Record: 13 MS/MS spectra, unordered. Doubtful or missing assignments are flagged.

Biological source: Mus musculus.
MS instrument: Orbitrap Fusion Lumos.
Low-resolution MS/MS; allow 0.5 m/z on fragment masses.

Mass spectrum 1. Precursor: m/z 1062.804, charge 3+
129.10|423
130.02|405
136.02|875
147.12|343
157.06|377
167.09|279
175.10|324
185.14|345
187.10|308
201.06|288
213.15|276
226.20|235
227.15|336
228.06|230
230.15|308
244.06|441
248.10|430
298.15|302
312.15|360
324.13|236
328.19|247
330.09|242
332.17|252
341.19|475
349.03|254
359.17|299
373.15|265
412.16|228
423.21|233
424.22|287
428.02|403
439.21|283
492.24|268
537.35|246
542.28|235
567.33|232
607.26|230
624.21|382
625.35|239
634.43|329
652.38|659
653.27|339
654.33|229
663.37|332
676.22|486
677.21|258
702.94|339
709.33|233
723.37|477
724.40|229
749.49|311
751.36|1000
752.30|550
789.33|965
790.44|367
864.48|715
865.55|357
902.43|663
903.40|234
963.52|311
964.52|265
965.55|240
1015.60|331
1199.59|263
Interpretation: unidentified

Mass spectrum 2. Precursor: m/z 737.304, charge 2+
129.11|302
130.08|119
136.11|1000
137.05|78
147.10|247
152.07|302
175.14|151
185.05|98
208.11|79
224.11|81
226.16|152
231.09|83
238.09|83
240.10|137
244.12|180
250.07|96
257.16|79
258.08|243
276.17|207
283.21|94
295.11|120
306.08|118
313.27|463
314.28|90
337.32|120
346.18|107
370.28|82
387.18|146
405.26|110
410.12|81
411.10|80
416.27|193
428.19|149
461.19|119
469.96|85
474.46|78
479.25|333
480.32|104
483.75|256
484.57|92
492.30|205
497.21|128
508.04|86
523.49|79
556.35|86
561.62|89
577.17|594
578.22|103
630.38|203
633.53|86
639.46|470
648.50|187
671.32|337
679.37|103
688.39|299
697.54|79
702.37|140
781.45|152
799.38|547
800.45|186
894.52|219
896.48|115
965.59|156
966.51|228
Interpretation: RSS(ph)PS(ph)PPLSEEK
Estimated confidence: fair
Competing matches: RS(ph)SPS(ph)PPLSEEK (speculative)
Source protein: Sorting nexin-11 (Snx11, Q91WL6)
Organism: Mus musculus
Assignments for the leading candidate: 129.11 -> a(1) or y(1)-H2O, 147.10 -> y(1), 226.16 -> b(2)-H2O, 244.12 -> b(2), 276.17 -> y(2), 313.27 -> b(3)-H3PO4, 387.18 -> y(3)-H2O, 405.26 -> y(3), 410.12 -> b(4)-H3PO4, 411.10 -> b(3), 483.75 -> y(8)++ or y(9)-H3PO4++, 492.30 -> y(4), 508.04 -> b(4), 523.49 -> y(9)-H2O++, 577.17 -> b(5)-H3PO4, 578.22 -> b(5)-H3PO4 13C, 688.39 -> p-H3PO4++, 702.37 -> y(6), 781.45 -> y(7)-H2O, 799.38 -> y(7), 800.45 -> y(7) 13C, 965.59 -> y(9)-H3PO4, 966.51 -> y(8)

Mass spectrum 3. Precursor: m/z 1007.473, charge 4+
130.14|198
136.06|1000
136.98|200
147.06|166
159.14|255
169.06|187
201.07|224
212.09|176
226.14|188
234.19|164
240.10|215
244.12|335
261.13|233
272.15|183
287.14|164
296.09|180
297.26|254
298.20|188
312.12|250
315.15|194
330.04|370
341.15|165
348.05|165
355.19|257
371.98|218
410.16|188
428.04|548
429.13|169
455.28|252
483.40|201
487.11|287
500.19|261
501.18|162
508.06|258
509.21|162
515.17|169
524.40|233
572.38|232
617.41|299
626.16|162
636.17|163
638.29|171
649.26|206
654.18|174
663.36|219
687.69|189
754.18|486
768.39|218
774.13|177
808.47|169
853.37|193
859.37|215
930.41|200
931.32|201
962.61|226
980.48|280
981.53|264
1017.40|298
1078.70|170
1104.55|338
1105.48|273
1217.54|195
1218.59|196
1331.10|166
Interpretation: no reliable match

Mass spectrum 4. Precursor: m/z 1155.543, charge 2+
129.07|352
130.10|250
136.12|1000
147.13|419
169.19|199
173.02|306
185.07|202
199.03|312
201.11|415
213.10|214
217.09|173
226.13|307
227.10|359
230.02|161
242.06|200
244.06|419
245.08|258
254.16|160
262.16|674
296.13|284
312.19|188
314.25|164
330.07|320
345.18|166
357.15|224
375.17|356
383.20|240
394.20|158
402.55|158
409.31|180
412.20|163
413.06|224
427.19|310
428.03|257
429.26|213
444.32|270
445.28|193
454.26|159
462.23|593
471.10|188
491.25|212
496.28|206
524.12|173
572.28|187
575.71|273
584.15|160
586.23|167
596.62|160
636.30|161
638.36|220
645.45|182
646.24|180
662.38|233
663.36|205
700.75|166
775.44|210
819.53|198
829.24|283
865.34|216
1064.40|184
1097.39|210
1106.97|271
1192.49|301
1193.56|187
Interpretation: unidentified

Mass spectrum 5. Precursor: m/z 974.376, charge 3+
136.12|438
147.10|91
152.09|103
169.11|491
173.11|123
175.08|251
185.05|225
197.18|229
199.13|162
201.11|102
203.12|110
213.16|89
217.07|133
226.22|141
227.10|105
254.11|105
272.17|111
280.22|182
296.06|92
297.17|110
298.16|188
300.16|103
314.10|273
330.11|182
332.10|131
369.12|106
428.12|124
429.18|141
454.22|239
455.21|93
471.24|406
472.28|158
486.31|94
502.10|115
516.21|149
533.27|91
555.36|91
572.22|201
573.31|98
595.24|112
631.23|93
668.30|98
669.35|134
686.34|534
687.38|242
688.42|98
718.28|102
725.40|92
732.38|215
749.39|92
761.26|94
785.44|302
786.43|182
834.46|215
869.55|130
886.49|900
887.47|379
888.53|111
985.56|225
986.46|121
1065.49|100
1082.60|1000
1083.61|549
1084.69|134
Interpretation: DSETSSEDDS(ph)DSEDEMPVTVNTPQAR
Estimated confidence: speculative
Competing matches: DSETSSEDDSDS(ph)EDEMPVTVNTPQAR (speculative); DSETSS(ph)EDDSDSEDEMPVTVNTPQAR (speculative); DSETS(ph)SEDDSDSEDEMPVTVNTPQAR (speculative)
Source protein: Treacle protein (Tcof1, O08784)
Organism: Mus musculus
Assignments for the leading candidate: 175.08 -> y(1), 185.05 -> b(2)-H2O, 203.12 -> b(2), 314.10 -> b(3)-H2O, 332.10 -> b(3), 454.22 -> y(4)-NH3, 455.21 -> y(4)-NH3 13C, 471.24 -> y(4), 472.28 -> y(4) 13C, 572.22 -> y(5), 573.31 -> y(5) 13C, 668.30 -> y(6)-H2O or b(12)++, 669.35 -> y(6)-NH3, 686.34 -> y(6), 687.38 -> y(6) 13C, 718.28 -> b(7)-H2O, 785.44 -> y(7), 786.43 -> y(7) 13C, 886.49 -> y(8), 887.47 -> y(8) 13C, 985.56 -> y(9), 986.46 -> y(9) 13C, 1082.60 -> y(10), 1083.61 -> y(10) 13C

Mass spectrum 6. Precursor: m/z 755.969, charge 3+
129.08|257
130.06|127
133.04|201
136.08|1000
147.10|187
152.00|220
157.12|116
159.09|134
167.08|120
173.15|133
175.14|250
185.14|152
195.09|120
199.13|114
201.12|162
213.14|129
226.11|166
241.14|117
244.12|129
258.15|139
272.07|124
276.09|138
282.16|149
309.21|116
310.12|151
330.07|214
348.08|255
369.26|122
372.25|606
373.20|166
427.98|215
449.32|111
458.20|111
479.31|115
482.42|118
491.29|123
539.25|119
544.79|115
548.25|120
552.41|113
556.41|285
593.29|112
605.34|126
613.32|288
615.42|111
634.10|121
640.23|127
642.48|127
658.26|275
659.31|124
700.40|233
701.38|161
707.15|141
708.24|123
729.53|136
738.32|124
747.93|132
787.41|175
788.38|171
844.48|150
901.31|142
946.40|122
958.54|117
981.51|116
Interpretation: LSVS(ph)SNDTQES(ph)GNSSGPSPGAK
Estimated confidence: speculative
Competing matches: LSVS(ph)S(ph)NDTQESGNSSGPSPGAK (speculative); LSVS(ph)SNDT(ph)QESGNSSGPSPGAK (speculative); LSVSS(ph)NDTQES(ph)GNSSGPSPGAK (speculative)
Assignments for the leading candidate: 129.08 -> y(1)-H2O, 147.10 -> y(1), 173.15 -> a(2), 201.12 -> b(2), 258.15 -> y(3)-NH3, 282.16 -> b(3)-H2O, 369.26 -> b(4)-H3PO4, 372.25 -> y(4), 373.20 -> y(4) 13C, 539.25 -> y(6)-NH3, 556.41 -> y(6), 613.32 -> y(7), 640.23 -> a(6), 700.40 -> y(8), 787.41 -> y(9), 901.31 -> y(10), 958.54 -> y(11)

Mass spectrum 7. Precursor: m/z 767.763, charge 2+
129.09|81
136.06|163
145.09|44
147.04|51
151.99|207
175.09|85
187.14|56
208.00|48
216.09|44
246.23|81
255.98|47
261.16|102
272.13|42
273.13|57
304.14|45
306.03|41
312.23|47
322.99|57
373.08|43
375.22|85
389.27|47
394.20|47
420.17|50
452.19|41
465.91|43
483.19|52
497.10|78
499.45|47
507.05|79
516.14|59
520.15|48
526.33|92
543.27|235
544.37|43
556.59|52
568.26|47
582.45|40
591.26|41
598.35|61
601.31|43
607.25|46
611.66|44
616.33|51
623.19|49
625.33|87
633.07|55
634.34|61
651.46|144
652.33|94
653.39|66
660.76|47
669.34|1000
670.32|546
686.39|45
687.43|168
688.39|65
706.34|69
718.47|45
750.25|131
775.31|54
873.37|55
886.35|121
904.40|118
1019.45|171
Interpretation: SGSGEDES(ph)SEDEAR
Estimated confidence: fair
Competing matches: SGSGEDESS(ph)EDEAR (speculative)
Source protein: RNA polymerase II-associated factor 1 homolog (Paf1, Q8K2T8)
Organism: Mus musculus
Assignments for the leading candidate: 145.09 -> b(2), 175.09 -> y(1), 246.23 -> y(2), 261.16 -> a(4), 375.22 -> y(3), 601.31 -> y(5)-H2O, 706.34 -> y(6), 775.31 -> y(7)-H3PO4, 873.37 -> y(7), 904.40 -> y(8)-H3PO4, 1019.45 -> y(9)-H3PO4

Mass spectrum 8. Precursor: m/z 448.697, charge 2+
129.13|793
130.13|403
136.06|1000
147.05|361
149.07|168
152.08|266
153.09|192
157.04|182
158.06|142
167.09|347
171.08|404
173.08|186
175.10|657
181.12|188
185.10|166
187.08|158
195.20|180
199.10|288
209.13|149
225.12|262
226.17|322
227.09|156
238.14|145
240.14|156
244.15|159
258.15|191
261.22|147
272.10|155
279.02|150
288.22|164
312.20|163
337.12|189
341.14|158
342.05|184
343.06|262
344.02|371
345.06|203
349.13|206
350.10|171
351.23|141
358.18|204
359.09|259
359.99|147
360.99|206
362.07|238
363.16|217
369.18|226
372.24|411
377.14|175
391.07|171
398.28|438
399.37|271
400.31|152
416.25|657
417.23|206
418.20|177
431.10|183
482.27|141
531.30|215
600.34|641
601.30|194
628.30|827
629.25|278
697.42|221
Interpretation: TPS(ph)DGALR
Estimated confidence: fair
Competing matches: T(ph)PSDGALR (speculative)
Source protein: Mitogen-activated protein kinase kinase kinase 10 (Map3k10, Q66L42)
Organism: Mus musculus
Assignments for the leading candidate: 171.08 -> a(2), 175.10 -> y(1), 181.12 -> b(2)-H2O, 199.10 -> b(2), 288.22 -> y(2), 359.09 -> y(3), 398.28 -> y(7)++, 416.25 -> y(4), 417.23 -> y(4) 13C, 531.30 -> y(5), 600.34 -> y(6)-H3PO4, 601.30 -> y(6)-H3PO4 13C, 697.42 -> y(7)-H3PO4

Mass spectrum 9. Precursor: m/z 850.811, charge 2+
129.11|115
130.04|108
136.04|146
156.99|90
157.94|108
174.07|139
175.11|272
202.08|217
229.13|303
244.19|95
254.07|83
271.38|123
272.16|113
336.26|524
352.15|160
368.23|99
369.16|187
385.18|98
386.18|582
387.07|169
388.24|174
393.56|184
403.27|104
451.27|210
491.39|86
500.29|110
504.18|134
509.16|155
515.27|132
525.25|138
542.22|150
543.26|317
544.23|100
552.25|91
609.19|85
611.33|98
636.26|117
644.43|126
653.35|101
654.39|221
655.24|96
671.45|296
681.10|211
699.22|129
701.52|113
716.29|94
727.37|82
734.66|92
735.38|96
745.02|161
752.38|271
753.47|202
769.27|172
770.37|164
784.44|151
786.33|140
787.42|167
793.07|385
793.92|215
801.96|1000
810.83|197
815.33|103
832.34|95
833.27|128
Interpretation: NSNSDS(ph)DDDERPNR
Estimated confidence: fair
Competing matches: NSNS(ph)DSDDDERPNR (speculative)
Source protein: RNA polymerase-associated protein CTR9 homolog (Ctr9, Q62018)
Organism: Mus musculus
Assignments for the leading candidate: 174.07 -> a(2), 175.11 -> y(1), 202.08 -> b(2), 368.23 -> y(3)-H2O, 369.16 -> y(3)-NH3, 385.18 -> b(4)-H2O, 386.18 -> y(3), 387.07 -> y(3) 13C, 403.27 -> b(4), 525.25 -> y(4)-NH3, 542.22 -> y(4), 543.26 -> y(9)-H3PO4++, 671.45 -> y(5), 786.33 -> y(6), 801.96 -> p-H3PO4++

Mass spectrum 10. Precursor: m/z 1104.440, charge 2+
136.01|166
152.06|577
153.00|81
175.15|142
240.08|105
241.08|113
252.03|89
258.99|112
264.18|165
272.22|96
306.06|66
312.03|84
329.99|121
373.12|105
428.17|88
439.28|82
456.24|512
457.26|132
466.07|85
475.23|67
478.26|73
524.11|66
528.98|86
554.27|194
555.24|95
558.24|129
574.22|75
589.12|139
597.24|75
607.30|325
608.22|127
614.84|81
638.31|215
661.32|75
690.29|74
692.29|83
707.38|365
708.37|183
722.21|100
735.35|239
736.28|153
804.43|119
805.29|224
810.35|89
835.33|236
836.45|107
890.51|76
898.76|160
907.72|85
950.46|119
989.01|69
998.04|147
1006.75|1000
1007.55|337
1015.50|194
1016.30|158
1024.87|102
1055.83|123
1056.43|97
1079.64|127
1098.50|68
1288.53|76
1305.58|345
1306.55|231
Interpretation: TDRT(ph)PAT(ph)PEEDLDETTTR
Estimated confidence: good
Competing matches: T(ph)DRTPAT(ph)PEEDLDETTTR (speculative)
Source protein: Janus kinase and microtubule-interacting protein 1 (Jakmip1, Q8BVL9)
Organism: Mus musculus
Assignments for the leading candidate: 175.15 -> y(1), 373.12 -> b(3), 456.24 -> b(4)-H3PO4, 457.26 -> b(4)-H3PO4 13C, 478.26 -> y(4), 554.27 -> b(4), 555.24 -> b(4) 13C, 607.30 -> y(5), 608.22 -> y(5) 13C, 638.31 -> b(11)-H3PO4++, 722.21 -> b(6) or y(6), 805.29 -> b(7)-H3PO4, 835.33 -> y(7), 836.45 -> y(7) 13C, 950.46 -> y(8), 1288.53 -> y(11)-NH3, 1305.58 -> y(11), 1306.55 -> y(11) 13C

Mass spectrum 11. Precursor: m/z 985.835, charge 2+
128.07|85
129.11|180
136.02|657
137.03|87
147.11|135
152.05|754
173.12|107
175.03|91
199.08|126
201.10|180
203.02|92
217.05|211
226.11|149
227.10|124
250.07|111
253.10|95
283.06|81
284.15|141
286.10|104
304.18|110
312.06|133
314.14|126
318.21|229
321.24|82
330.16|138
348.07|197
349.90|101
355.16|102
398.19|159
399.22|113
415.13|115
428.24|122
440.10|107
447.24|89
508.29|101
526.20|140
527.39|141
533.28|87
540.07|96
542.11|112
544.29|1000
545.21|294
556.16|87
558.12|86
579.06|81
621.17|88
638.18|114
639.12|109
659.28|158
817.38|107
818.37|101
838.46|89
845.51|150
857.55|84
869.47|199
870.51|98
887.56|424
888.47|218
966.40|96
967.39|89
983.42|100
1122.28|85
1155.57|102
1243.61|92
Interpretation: unknown

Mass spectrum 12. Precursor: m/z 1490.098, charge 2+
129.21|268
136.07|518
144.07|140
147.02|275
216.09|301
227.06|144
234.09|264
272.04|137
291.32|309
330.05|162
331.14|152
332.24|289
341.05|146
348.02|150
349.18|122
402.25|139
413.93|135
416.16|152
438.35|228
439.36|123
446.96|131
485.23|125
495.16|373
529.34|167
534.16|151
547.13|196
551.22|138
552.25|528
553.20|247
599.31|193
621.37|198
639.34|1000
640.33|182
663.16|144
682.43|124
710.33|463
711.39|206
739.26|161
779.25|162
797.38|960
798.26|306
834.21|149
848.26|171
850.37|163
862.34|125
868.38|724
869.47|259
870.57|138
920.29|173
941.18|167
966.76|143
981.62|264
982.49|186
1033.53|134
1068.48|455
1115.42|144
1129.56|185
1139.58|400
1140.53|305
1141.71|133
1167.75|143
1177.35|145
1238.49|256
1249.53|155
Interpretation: no reliable match

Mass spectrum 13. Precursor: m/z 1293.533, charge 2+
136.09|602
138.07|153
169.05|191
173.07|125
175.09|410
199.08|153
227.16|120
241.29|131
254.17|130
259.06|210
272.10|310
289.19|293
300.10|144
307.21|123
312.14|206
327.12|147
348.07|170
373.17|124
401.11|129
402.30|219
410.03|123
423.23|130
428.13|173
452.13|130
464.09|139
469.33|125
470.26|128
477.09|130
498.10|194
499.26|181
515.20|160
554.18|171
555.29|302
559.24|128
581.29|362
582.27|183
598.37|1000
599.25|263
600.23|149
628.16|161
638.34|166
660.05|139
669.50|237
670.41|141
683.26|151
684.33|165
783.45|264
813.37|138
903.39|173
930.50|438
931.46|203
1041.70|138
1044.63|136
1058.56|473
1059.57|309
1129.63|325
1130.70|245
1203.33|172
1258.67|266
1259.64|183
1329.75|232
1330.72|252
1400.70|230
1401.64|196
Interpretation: SDS(ph)ENGEEEEAAEAGAFNAPVINR
Estimated confidence: tentative
Competing matches: S(ph)DSENGEEEEAAEAGAFNAPVINR (tentative)
Source protein: cAMP-dependent protein kinase type II-beta regulatory subunit (Prkar2b, P31324)
Organism: Mus musculus
Assignments for the leading candidate: 175.09 -> y(1) or a(2), 272.10 -> b(3)-H3PO4, 289.19 -> y(2), 401.11 -> b(4)-H3PO4, 402.30 -> y(3), 515.20 -> b(5)-H3PO4, 598.37 -> y(5), 599.25 -> y(5) 13C, 669.50 -> y(6), 783.45 -> y(7), 930.50 -> y(8), 931.46 -> y(8) 13C, 1044.63 -> y(20)++, 1058.56 -> y(10), 1059.57 -> y(10) 13C, 1129.63 -> y(11), 1130.70 -> y(11) 13C, 1258.67 -> y(12), 1259.64 -> y(12) 13C, 1329.75 -> y(13), 1400.70 -> y(14), 1401.64 -> y(14) 13C